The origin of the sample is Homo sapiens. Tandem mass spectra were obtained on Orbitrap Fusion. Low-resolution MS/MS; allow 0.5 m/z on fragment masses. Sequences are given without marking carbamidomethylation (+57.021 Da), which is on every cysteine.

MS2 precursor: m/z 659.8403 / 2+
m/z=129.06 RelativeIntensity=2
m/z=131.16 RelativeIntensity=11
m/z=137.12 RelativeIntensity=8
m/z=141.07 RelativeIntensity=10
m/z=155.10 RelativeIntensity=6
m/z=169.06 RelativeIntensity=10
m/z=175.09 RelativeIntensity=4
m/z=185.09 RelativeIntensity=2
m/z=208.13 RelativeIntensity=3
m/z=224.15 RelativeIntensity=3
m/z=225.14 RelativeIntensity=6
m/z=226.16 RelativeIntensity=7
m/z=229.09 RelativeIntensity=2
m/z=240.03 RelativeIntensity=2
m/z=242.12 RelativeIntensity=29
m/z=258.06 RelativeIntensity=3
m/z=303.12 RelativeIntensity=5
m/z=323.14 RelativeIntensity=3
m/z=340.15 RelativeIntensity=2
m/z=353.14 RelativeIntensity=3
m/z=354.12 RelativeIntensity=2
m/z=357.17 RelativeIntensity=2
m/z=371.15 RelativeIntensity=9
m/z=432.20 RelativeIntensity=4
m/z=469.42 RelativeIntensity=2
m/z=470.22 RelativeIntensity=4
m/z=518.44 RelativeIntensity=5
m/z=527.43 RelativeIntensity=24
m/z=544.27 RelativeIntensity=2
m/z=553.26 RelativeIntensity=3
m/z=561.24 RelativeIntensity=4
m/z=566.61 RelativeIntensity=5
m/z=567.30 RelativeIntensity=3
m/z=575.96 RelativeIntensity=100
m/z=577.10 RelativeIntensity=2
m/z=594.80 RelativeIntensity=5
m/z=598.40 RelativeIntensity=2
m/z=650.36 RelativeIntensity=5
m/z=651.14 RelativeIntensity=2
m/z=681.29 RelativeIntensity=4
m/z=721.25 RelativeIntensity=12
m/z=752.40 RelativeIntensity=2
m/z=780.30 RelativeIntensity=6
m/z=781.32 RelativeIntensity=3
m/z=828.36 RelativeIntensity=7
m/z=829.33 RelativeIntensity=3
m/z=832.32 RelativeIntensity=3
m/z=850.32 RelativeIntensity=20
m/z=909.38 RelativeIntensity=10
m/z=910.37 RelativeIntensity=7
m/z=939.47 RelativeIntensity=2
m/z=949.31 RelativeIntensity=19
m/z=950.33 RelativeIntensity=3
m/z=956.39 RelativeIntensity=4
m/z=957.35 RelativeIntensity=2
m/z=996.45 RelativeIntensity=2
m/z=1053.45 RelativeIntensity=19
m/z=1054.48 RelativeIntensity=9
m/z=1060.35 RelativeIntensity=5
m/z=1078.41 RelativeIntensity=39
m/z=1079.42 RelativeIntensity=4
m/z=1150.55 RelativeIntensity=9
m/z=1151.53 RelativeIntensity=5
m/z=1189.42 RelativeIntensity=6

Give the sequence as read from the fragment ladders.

For the precursor at m/z 659.8403 in charge state 2+, the neutral mass is 1317.666 Da.

Take water plus a proton (19.018) as the start and read the y series from the C-terminus:
y ion 155.10: +136.08 = an unread stretch
y ion 242.12: +87.02 = S
y ion 371.15: +129.03 = E
y ion 470.22: +99.07 = V
y ion 598.40: +128.18 = K/Q
y ion 828.36: +229.96 = a gap that fits D + D, or E + T, or M + V (order open)
y ion 956.39: +128.03 = K/Q
y ion 1053.45: +97.06 = P
y ion 1150.55: +97.10 = P
How far from the last y ion to MH+? 168.12 = a gap that fits A + P (order open)

b ions, from the N-terminus, starting at a proton (1.007):
b2 169.06: +168.05 = a gap that fits A + P (order open)
b ion 721.25: +552.19 = an unread stretch

That gives {168.05}PP(K/Q){229.96}(K/Q)VES{136.08}; these steps do not settle the rest.

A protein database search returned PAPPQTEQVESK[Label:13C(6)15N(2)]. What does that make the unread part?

- PA: calculated 168.090, observed 168.05
- TE: calculated 230.090, observed 229.96
- K[Label:13C(6)15N(2)]: calculated 136.109, observed 136.08
Total: 1317.666 Da calculated, 1317.666 Da from the precursor.

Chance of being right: 0.99
Assignments: y1-H2O = 137.12, a2 = 141.07, y1 = 155.10, b2 = 169.06, y2-H2O = 224.15, y2-NH3 = 225.14, y2 = 242.12, y3-H2O = 353.14, y3 = 371.15, y4 = 470.22, y9++ = 527.43, y10++ = 575.96, y5 = 598.40, b7 = 721.25, y7 = 828.36, y7 13C = 829.33, b8-NH3 = 832.32, y8-NH3 = 939.47, y8 = 956.39, y8 13C = 957.35, y9 = 1053.45, y9 13C = 1054.48, y10 = 1150.55, y10 13C = 1151.53